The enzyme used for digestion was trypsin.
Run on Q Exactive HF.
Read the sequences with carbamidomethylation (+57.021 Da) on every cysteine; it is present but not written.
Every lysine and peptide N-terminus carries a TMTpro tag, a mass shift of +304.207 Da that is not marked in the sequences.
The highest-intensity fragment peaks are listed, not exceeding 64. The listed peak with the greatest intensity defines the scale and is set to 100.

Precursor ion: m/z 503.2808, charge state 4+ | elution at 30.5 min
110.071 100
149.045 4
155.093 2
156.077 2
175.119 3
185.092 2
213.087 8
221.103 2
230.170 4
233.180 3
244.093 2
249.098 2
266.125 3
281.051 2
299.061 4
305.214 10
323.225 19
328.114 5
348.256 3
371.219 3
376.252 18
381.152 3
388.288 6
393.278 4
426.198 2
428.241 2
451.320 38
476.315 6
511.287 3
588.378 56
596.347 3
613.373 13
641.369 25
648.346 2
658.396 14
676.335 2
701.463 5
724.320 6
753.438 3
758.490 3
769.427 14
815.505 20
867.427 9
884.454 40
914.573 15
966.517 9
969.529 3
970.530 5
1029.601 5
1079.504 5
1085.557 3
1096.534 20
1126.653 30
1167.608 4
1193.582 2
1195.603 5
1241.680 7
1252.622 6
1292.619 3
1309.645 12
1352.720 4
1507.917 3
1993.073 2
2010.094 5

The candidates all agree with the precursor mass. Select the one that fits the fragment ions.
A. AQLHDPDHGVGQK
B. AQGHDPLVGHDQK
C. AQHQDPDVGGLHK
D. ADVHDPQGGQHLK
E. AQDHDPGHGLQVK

Answer C: AQHQDPDVGGLHK. Matches (b and y ions) = 3 for A, 2 for B, 17 for C, 4 for D and 2 for E.

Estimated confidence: 0.99
Assignments: 110.071 = imm. H, 185.092 = int(DP-CO), 213.087 = int(DP), 244.093 = int(QD), 266.125 = int(QH), 305.214 = intact tag, 328.114 = int(DPD), 348.256 = a1, 376.252 = b1, 381.152 = int(HQD), 426.198 = int(PDVGG), 451.320 = y1, 476.315 = a2, 588.378 = y2, 613.373 = a3, 641.369 = b3, 701.463 = y3, 758.490 = y4, 769.427 = b4, 815.505 = y5, 867.427 = b5-NH3, 884.454 = b5, 914.573 = y6, 1029.601 = y7, 1079.504 = b7-NH3, 1096.534 = b7, 1126.653 = y8, 1167.608 = a8, 1195.603 = b8, 1241.680 = y9, 1252.622 = b9, 1292.619 = b10-NH3, 1309.645 = b10, 1352.720 = y10-NH3, 2010.094 = prec